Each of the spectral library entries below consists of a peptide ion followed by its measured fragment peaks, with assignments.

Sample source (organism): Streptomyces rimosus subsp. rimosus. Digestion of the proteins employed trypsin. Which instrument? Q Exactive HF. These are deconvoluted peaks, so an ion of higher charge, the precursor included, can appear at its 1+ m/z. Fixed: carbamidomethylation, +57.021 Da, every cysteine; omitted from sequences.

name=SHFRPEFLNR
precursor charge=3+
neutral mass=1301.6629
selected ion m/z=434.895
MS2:
    110.072 14 [Imm-H]
    112.088 4 [Imm-R-17]
    113.071 1
    115.087 2
    116.071 1
    120.081 6 [Imm-F]
    122.072 1
    129.103 5
    130.086 2
    136.076 2
    141.102 1
    143.118 1
    147.113 2
    152.082 2
    158.093 3 [y1-17]
    166.061 2
    167.093 3
    175.119 29 [y1]
    179.093 2
    180.077 1
    191.088 4
    195.088 2
    197.104 4 [a2]
    199.181 3
    207.088 1 [b2-18]
    208.073 4
    225.099 9 [b2]
    227.176 2
    233.165 5
    234.145 2
    237.134 1
    255.109 1
    261.160 3
    263.140 2
    271.177 2
    272.137 1 [y2-17]
    287.150 5
    289.161 1 [y2]
    304.177 2
    305.162 1
    371.240 7
    377.222 2
    388.208 1 [y6^2]
    400.229 2
    402.249 3 [y3]
    417.138 1
    417.214 2
    418.251 2
    430.244 1
    456.293 2
    531.281 1 [y8-17^2]
    544.284 2
    549.316 3 [y4]
    608.320 2 [y9^2]
    612.382 1
    643.357 3
    644.334 2
    677.344 2
    775.412 9 [y6]
    869.544 100
    931.510 3 [y7]
    1078.582 39 [y8]
END
Chance of being right: 0.99